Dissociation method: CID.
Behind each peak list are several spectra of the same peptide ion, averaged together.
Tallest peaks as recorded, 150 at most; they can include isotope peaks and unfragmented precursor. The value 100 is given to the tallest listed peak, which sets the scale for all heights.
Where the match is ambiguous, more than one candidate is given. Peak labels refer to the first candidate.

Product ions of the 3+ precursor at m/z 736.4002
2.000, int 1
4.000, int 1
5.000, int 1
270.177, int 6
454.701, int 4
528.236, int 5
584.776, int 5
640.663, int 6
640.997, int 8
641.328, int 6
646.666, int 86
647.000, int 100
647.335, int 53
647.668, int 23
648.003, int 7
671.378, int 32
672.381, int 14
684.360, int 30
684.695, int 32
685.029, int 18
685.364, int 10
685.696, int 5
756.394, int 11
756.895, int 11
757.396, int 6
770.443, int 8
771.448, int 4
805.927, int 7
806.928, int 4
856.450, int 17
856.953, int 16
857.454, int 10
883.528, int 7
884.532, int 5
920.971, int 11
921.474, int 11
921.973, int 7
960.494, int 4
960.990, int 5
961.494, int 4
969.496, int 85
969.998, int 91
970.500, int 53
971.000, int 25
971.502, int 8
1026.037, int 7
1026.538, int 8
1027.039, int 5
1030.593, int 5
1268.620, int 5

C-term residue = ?
That is lysine (K).

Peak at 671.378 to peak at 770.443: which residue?
With a residue mass of 99.068, valine (V) matches the gap of 99.065.

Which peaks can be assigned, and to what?
b3 270.177 | y17 3+ 646.666 | y17 3+ 13C 647.000 | y17 3+ 13C2 647.335 | y17 3+ 13C3 647.668 | y5 671.378 | y5 13C 672.381 | y18 3+ 684.360 | y18 3+ 13C 684.695 | y18 3+ 13C2 685.029 | y18 3+ 13C3 685.364 | y13 2+ 756.394 | y13 2+ 13C 756.895 | y13 2+ 13C2 757.396 | y6 770.443 | y6 13C 771.448 | y14 2+ 805.927 | y15 2+ 856.450 | y15 2+ 13C 856.953 | y15 2+ 13C2 857.454 | y7 883.528 | y7 13C 884.532 | y16 2+ 920.971 | y16 2+ 13C 921.474 | y16 2+ 13C2 921.973 | y17-H2O 2+ 960.494 | y17-NH3 2+ 960.990 | y17-NH3 2+ 13C 961.494 | y17 2+ 969.496 | y17 2+ 13C 969.998 | y17 2+ 13C2 970.500 | y17 2+ 13C3 971.000 | y18 2+ 1026.037 | y18 2+ 13C 1026.538 | y18 2+ 13C2 1027.039 | y8 1030.593

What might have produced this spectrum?
GVLPETVGEGTHFLVPWLQK (confidence 0.99)